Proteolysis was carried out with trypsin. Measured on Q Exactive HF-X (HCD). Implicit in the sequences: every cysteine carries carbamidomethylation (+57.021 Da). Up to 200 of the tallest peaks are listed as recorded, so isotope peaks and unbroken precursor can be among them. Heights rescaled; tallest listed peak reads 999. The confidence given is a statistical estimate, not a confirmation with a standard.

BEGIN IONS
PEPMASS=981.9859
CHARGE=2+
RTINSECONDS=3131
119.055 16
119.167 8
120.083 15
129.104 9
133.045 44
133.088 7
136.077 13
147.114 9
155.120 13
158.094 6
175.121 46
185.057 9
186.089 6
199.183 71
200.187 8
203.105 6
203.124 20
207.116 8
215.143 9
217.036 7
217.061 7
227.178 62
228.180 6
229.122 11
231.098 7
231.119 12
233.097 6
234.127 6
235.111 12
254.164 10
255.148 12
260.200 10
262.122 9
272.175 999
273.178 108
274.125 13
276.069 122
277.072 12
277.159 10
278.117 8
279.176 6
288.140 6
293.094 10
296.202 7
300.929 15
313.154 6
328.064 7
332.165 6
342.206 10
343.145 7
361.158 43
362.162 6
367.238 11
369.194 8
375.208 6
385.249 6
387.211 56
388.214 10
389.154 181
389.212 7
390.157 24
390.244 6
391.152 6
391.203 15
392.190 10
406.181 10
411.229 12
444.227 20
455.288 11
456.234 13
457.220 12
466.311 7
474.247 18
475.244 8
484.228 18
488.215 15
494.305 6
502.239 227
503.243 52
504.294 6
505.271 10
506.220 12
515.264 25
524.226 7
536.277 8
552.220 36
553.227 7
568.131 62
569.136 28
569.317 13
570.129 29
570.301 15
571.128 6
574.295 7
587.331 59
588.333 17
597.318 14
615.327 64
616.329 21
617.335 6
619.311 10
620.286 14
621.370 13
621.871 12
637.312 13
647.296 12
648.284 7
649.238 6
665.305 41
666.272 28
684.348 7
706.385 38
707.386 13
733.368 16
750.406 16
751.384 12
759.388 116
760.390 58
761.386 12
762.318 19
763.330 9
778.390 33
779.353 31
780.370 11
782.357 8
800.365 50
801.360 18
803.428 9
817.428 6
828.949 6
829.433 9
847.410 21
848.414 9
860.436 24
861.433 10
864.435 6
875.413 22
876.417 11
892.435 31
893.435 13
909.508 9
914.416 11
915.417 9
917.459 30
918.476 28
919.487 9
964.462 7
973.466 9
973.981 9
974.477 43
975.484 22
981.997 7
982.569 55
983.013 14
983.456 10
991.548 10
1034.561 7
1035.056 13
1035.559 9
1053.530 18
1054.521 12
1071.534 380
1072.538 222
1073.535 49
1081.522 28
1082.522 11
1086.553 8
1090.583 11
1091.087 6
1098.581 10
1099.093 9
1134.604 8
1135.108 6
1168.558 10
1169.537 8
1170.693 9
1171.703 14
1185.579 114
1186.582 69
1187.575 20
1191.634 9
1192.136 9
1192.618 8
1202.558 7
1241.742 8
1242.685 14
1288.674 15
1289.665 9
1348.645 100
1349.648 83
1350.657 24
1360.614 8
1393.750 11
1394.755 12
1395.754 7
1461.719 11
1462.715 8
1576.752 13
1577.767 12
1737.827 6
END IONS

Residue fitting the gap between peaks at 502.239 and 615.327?
Peak-to-peak difference 113.088; matches leucine or isoleucine (L/I), residue mass 113.084.

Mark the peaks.
y1 at 175.121, y2 at 272.175, y4 at 444.227, y5 at 515.264, y7 at 759.388, y8 at 860.436, y9 at 917.459, y10 at 974.477, y11 at 1071.534, y11^2 at 536.277, y12 at 1185.579, y13 at 1348.645, y14 at 1461.719, b2 at 227.178, b3 at 387.211, b4 at 502.239, b5 at 615.327, b6 at 778.390, b7 at 892.435, y1-NH3 at 158.094, y2-H2O at 254.164, y2-NH3 at 255.148, y3-H2O at 369.194, y11-H2O at 1053.530, y12-NH3 at 1168.558, y15-NH3^2 at 780.370, b4-H2O at 484.228, b5-H2O at 597.318, b7-NH3 at 875.413, a2 at 199.183, a4 at 474.247, a5 at 587.331, a7 at 864.435, precursor-NH3^2 at 973.466, int DI at 229.122, int IC at 274.125, int CD at 276.069, int IY at 277.159, int YN at 278.117, int PGGT at 313.154, int ICD at 389.154, int IYN at 391.203, int DIY at 392.190, int CDIY at 552.220, imm F at 120.083, imm C(cam) at 133.045, imm Y at 136.077, a2 isotope at 200.187, b2 isotope at 228.180, y2 isotope at 273.178, int CD isotope at 277.072, b3 isotope at 388.214, int ICD isotope at 390.157, b4 isotope at 503.243, int CDIY isotope at 553.227, a5 isotope at 588.333, b5 isotope at 616.329, b5 2nd isotope at 617.335, y7 isotope at 760.390, y8 isotope at 861.433, b7-NH3 isotope at 876.417, b7 isotope at 893.435, y10 isotope at 975.484, y11 isotope at 1072.538, y11 2nd isotope at 1073.535, y12 isotope at 1186.582, y13 isotope at 1349.648, y13 2nd isotope at 1350.657, y14 isotope at 1462.715

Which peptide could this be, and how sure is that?
LICDIYNPGGTPFAGDPR (0.99)

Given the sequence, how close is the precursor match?
Against the calculated m/z of 981.9726, the error is +13.6 ppm.

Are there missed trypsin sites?
Missed cleavages: none.

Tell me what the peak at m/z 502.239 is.
The ion b4 gives the peak at m/z 502.239; it corresponds to the first 4 residues (LICD), charge 1+.

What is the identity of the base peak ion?
Peak m/z 272.175 -> y2: the last 2 residues (PR), charge 1+.